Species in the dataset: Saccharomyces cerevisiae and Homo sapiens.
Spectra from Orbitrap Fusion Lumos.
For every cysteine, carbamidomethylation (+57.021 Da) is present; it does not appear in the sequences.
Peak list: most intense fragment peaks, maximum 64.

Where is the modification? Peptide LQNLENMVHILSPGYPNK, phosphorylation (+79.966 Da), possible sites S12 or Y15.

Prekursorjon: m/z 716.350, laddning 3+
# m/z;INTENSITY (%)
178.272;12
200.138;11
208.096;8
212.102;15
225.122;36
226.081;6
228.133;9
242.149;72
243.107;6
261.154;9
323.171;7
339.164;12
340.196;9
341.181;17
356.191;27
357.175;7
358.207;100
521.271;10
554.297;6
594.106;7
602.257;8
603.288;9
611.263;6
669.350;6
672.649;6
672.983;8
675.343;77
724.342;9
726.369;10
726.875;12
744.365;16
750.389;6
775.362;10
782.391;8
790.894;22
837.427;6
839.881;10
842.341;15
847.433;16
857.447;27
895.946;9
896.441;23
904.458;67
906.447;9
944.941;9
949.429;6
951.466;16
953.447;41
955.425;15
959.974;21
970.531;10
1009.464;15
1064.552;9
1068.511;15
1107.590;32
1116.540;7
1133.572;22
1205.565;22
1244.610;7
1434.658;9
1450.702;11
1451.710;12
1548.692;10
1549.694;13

The answer is S12, corresponding to LQNLENMVHILS(ph)PGYPNK. Checked against y4 at 521.271 and y6 at 675.343: S12 fits, no fit for Y15.

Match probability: 0.99
Peak annotations: 358.21 is y3, 675.34 is y6, 242.15 is b2, 904.46 is y16-H3PO4++, 953.45 is y16++, 225.12 is b2-NH3, 1107.59 is y10-H3PO4, 356.19 is b3, 857.45 is y8-H3PO4, 1205.57 is y10, 790.89 is y14-H3PO4++, 341.18 is y3-NH3, 744.37 is y7-H3PO4, 847.43 is y15-H3PO4++, 842.34 is y7, 955.43 is y8, 1068.51 is y9, 212.10 is int PN, 726.88 is y13-H3PO4++ M+1, 339.16 is b3-NH3, 200.14 is int NL-CO, 521.27 is y4, 839.88 is y14++, 970.53 is y9-H3PO4, 775.36 is y13++, 726.37 is y13-H3PO4++, 261.15 is y2, 228.13 is int NL, 340.20 is y3-H2O, 944.94 is y16-NH3++, 603.29 is y10++, 357.18 is int NLE, 554.30 is y10-H3PO4++, 669.35 is y12-H3PO4++, 243.11 is int QN